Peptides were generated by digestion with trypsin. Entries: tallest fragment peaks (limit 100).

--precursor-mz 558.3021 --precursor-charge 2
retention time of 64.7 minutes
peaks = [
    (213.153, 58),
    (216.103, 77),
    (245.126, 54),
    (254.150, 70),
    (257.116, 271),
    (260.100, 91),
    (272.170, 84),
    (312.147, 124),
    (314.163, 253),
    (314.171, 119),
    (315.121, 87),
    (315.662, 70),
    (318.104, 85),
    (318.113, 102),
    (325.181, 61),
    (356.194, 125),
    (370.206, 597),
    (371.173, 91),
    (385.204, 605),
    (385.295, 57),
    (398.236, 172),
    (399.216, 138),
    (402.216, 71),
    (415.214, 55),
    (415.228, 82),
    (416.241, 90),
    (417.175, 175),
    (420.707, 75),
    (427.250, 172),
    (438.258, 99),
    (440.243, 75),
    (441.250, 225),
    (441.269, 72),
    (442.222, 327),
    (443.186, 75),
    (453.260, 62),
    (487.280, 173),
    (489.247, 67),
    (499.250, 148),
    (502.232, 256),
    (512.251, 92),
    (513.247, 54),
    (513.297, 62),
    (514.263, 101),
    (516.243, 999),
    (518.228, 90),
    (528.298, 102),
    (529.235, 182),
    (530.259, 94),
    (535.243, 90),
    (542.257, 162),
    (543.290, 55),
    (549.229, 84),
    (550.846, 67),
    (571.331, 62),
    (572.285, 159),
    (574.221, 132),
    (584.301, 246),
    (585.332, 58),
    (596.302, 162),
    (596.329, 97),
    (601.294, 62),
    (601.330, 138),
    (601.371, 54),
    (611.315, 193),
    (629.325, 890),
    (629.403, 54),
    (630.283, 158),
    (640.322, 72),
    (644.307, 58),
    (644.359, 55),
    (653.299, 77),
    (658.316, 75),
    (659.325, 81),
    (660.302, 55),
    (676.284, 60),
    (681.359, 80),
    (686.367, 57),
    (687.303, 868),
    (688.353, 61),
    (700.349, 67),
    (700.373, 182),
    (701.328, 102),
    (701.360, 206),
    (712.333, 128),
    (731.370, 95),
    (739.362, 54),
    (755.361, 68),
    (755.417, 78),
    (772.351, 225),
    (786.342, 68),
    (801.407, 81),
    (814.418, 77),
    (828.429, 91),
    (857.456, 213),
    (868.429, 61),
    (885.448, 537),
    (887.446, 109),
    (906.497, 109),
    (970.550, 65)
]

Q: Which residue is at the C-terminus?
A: Valine, symbol V.

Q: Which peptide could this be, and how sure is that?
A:
* VVDAMIAQGIV [99%]

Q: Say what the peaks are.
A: 416.241 -> y4; 487.280 -> y5; 314.171 -> b3; 385.204 -> b4; 516.243 -> b5; 629.325 -> b6; 700.373 -> b7; 828.429 -> b8; 885.448 -> b9; 398.236 -> y4-H2O; 399.216 -> y4-NH3; 611.315 -> b6-H2O; 868.429 -> b9-NH3; 601.330 -> a6; 857.456 -> a9; 370.206 -> internal IAQG; 417.175 -> internal VDAM

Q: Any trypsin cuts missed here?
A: Zero missed sites.

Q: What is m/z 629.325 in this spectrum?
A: The ion observed at m/z 629.325 is b6. It represents the first 6 residues (VVDAMI), charge 1+.

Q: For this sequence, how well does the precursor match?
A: Calculation gives m/z 558.3101, hence an error of -14.3 ppm.